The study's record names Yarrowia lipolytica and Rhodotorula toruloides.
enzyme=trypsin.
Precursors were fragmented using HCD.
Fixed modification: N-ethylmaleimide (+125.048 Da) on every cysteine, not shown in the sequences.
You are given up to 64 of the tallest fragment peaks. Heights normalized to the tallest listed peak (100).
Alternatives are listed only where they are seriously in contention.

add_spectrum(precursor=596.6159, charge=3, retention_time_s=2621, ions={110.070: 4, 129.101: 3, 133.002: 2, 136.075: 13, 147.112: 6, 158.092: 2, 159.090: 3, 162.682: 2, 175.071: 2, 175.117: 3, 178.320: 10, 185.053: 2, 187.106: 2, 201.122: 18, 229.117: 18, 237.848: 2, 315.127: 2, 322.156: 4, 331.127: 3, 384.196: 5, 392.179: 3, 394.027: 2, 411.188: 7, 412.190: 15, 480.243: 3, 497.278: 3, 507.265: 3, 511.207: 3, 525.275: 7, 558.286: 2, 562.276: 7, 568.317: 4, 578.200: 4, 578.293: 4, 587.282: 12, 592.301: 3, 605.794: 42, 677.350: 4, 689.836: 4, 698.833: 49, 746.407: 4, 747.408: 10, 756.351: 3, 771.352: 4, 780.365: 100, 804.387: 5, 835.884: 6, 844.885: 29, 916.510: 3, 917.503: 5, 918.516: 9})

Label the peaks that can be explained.
175.12,y1+ +R
592.30,y6+
804.39,y8+ +PD
562.28,y10++ +YR
605.79,y11++ +S
698.83,y12++ +W
780.37,y13++ +Y
844.89,y14++ +E
229.12,b2+ +VE
392.18,b3+ +Y
158.09,y1-NH3+
689.84,y12-H2O++
771.35,y13-H2O++
835.88,y14-H2O++
201.12,a2+
136.08,Imm-Y
159.09,Imm-W

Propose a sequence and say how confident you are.
VEYWSYRPDGTSTAR, probability 85%